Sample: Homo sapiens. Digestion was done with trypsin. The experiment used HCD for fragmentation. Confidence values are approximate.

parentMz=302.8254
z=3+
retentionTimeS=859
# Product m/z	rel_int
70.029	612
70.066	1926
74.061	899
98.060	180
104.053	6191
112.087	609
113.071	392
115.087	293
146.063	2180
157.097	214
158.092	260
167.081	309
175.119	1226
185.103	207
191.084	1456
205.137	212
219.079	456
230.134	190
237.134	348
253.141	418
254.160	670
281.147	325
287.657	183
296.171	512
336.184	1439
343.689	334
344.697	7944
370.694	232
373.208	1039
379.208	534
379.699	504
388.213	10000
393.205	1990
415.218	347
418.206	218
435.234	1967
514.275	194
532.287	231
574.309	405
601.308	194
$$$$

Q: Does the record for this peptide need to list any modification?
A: Modifications to report: none.

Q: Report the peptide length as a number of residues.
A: A total of 7 residues.

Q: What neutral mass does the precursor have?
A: 905.454 Da, obtained as 3 × (m/z − 1.00728).

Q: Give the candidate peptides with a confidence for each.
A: MSPRPYR
Assignment confidence: confident
Also possible: none

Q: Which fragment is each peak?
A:
388.21: y6 2+
344.70: y5 2+
104.05: imm(M)
435.23: y3
70.07: imm(P)
191.08: a2
336.18: y5-NH3 2+
175.12: y1
254.16: PR internal
112.09: imm(R-NH3)
379.21: y6-H2O 2+
296.17: y4 2+
379.70: y6-NH3 2+
219.08: b2
574.31: y4-NH3
158.09: y1-NH3
418.21: y3-NH3
514.28: PRPY internal
230.13: y5 3+
287.66: y4-NH3 2+